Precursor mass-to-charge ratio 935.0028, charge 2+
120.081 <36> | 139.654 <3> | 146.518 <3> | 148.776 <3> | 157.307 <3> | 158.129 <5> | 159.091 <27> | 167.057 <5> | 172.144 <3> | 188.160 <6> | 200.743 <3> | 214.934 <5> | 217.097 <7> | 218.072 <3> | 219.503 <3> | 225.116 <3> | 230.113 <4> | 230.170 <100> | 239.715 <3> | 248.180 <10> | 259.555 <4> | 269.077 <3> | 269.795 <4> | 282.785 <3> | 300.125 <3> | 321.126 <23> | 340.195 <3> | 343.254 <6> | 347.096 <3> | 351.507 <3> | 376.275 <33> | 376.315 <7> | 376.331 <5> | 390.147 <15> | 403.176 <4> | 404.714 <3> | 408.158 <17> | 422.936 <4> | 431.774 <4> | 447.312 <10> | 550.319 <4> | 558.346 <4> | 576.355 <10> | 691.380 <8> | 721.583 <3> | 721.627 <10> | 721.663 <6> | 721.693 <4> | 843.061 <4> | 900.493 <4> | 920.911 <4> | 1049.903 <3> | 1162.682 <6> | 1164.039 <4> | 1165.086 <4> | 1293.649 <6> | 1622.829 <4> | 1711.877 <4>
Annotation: 120.08: F immonium, 159.09: W immonium, 230.17: tag ion, 321.13: b2, 376.28: y1, 390.15: b3-18, 408.16: b3, 447.31: y2, 558.35: y3-18, 576.36: y3, 691.38: y4, 1162.68: y6, 1293.65: b8
Possible sequences: {"(ac)-MFSWINK(tmt)DEAK(tmt)": 0.99}
Mods: acetylation on the N-terminus, a TMT 6/10/11-plex tag on K7 and a TMT 6/10/11-plex tag on K11 | Monoisotopic mass: 1867.9908 Da | Explained intensity: 61% | Neutral mass: 1867.991 Da | Stretches of unproven order: M1-F2, W4-I5, N6-K7

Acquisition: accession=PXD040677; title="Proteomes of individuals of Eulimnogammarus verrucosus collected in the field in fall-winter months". Sample details: organism: Eulimnogammarus verrucosus; material: whole body; setting: lake littoral, field collected. The digest was prepared with trypsin. Source instrument: Q Exactive HF. Peaks come from MaxQuant's processed lists, in which most multiply charged fragments are given as 1+.